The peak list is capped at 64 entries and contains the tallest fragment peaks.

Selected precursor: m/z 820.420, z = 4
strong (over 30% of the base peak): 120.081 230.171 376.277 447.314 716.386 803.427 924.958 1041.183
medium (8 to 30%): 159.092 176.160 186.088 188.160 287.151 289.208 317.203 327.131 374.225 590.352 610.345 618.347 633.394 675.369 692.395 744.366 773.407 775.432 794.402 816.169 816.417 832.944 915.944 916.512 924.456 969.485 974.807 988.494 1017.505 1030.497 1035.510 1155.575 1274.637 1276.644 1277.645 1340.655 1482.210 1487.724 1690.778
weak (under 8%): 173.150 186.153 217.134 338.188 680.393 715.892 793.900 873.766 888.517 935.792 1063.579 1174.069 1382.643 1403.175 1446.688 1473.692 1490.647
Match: unidentified

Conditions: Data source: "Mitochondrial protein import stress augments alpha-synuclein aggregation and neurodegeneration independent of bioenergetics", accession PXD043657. Sample from Mus musculus. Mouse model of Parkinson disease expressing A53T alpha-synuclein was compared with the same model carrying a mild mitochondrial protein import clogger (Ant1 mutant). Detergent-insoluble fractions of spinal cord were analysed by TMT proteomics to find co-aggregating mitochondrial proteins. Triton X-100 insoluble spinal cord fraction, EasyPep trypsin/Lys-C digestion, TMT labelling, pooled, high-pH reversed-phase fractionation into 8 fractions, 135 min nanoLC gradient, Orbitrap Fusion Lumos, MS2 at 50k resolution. Experimental condition: material: spinal cord, Triton X-100 insoluble fraction; extract: 0.5% Triton X-100 insoluble fraction. The proteins underwent trypsin digestion. MS/MS acquired on Orbitrap Fusion Lumos.